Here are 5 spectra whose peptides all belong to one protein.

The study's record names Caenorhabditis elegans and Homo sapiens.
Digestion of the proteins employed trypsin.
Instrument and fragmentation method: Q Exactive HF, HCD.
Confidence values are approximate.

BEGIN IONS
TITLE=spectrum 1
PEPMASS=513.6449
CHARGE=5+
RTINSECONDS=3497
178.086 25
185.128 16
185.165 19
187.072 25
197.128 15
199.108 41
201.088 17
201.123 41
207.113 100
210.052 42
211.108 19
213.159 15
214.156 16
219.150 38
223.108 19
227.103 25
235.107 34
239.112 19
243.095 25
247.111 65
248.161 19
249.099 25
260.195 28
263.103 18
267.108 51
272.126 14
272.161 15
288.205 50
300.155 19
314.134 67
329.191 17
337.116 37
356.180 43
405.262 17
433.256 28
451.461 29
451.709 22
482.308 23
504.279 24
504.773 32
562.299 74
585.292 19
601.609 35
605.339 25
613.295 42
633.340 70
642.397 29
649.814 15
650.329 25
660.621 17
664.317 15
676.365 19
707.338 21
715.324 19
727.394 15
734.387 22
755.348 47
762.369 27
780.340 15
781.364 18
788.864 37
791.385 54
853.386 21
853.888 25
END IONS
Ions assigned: y2 = 248.161, y9++ = 585.292, y10++ = 649.814, y11++ = 707.338, y12++ = 788.864, y13++ = 853.386, y14+++ = 601.609, b3 = 433.256, b4 = 562.299, b5 = 633.340, b6 = 762.369, y12-NH3++ = 780.340, a3 = 405.262, a5 = 605.339, a6 = 734.387, y13++ iso1 = 853.888
Assignment: RYLEAEPEYDEEEHREQITK [99%]

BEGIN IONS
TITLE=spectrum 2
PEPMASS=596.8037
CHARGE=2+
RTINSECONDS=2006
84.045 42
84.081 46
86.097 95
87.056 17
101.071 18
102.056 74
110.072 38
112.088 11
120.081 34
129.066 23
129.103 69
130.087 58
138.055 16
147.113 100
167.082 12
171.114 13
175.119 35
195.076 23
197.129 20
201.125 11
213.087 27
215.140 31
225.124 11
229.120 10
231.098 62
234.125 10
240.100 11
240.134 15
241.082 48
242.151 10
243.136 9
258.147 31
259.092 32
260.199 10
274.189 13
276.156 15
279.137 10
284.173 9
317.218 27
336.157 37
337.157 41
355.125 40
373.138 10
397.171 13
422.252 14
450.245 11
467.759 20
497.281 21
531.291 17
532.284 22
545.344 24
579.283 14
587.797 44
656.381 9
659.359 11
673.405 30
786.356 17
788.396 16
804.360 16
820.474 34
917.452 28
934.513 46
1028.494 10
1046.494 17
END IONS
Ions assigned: y1 = 147.113, y2 = 276.156, y4 = 545.344, y5 = 673.405, y6 = 820.474, y7 = 934.513, y7++ = 467.759, y8++ = 532.284, b2 = 259.092, b3 = 373.138, b6 = 804.360, b7 = 917.452, b8 = 1046.494, y1-H2O = 129.103, y1-NH3 = 130.087, y2-H2O = 258.147, y5-NH3 = 656.381, b2-H2O = 241.082, b3-H2O = 355.125, b6-H2O = 786.356, b8-H2O = 1028.494, a1 = 102.056, a2 = 231.098, prec-H2O++ = 587.797, IE-CO internal = 215.140, IE-H2O internal = 225.124, IE internal = 243.136, imm(E-H2O) = 84.045, imm(K-NH3) = 84.081, imm(L/I) = 86.097, imm(N) = 87.056, imm(Q) = 101.071, imm(R-NH3) = 112.088, imm(F) = 120.081
Assignment: EENFQRIEK [99%]

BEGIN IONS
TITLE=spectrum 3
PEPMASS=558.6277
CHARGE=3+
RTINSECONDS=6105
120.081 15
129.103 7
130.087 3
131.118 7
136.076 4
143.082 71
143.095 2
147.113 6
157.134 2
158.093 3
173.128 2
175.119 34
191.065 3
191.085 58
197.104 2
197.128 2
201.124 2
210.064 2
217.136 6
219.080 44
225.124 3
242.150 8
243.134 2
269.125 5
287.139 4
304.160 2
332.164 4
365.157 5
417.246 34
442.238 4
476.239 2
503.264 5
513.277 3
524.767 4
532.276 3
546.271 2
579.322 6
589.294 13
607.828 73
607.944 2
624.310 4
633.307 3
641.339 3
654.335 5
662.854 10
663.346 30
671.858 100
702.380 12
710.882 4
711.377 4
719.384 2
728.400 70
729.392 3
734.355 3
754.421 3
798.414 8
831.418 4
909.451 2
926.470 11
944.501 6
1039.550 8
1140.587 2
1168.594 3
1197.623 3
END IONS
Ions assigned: y1 = 175.119, y2 = 304.160, y3 = 417.246, y4 = 532.276, y5 = 589.294, y6 = 702.380, y7 = 831.418, y8 = 944.501, y10++ = 579.322, y11++ = 607.828, y12++ = 671.858, y13++ = 728.400, b2 = 219.080, b3 = 332.164, y1-NH3 = 158.093, y2-NH3 = 287.139, y11-NH3 = 1197.623, y12-H2O++ = 662.854, y12-NH3++ = 663.346, a2 = 191.085, LE-H2O internal = 225.124, IQ internal = 242.150, LE internal = 243.134
Assignment: SMIQGGRLEIGDIER [99%]

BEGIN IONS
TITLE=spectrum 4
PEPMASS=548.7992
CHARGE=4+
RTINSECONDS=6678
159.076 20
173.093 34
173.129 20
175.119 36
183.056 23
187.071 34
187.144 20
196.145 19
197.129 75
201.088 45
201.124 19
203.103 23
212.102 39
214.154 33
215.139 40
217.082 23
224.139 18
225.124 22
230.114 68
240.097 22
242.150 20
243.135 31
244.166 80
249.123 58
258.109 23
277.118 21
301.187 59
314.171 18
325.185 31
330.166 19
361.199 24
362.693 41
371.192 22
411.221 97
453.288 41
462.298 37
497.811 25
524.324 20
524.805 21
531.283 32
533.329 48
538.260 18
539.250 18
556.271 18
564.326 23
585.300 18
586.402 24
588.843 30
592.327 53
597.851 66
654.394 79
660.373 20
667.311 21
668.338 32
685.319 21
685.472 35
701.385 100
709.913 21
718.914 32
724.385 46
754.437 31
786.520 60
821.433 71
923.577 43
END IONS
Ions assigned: y5 = 586.402, y6 = 685.472, y7 = 786.520, y8 = 923.577, y8++ = 462.298, y9++ = 497.811, y10++ = 533.329, y11++ = 597.851, y12++ = 654.394, y13++ = 718.914, y14++ = 754.437, b2 = 242.150, b3 = 371.192, b5 = 556.271, b6 = 685.319, y8-H2O++ = 453.288, y10-H2O++ = 524.324, y11-H2O++ = 588.843, y13-H2O++ = 709.913, b2-H2O = 224.139, b2-NH3 = 225.124, b5-H2O = 538.260, b5-NH3 = 539.250, a2 = 214.154, GEA-H2O internal = 240.097, GEA internal = 258.109, AEL internal = 314.171
Assignment: QIEQGEAELEAAHTVARIVK [99%]

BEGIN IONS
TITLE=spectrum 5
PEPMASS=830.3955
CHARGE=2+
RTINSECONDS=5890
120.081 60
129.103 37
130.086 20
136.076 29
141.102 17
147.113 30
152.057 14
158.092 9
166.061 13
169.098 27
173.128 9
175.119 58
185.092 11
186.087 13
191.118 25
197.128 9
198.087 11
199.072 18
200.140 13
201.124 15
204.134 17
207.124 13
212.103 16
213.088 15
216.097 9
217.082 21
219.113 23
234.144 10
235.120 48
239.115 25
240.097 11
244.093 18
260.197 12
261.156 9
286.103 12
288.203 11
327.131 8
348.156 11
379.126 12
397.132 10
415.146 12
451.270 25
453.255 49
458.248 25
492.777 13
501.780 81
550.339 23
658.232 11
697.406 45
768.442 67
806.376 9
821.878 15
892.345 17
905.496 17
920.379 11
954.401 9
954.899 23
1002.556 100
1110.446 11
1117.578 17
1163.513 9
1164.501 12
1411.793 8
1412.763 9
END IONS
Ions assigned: y1 = 175.119, y2 = 288.203, y3 = 451.270, y4 = 550.339, y5 = 697.406, y6 = 768.442, y7 = 905.496, y7++ = 453.255, y8 = 1002.556, y8++ = 501.780, y9 = 1117.578, b2 = 199.072, b3 = 286.103, b4 = 415.146, b6 = 658.232, b8 = 892.345, b10 = 1110.446, y1-NH3 = 158.092, b4-H2O = 397.132, prec-NH3++ = 821.878, DP-CO internal = 185.092, AF-CO internal = 191.118, PH-CO internal = 207.124, DP internal = 213.088, QD-CO internal = 216.097, SE internal = 217.082, AF internal = 219.113, PH internal = 235.120, QD internal = 244.093, imm(F) = 120.081, imm(Y) = 136.076
Assignment: (pyro)-QSSEQDPHAFVYIR [99%]

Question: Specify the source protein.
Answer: Vitellogenin-6 (vit-6, P18948, Caenorhabditis elegans).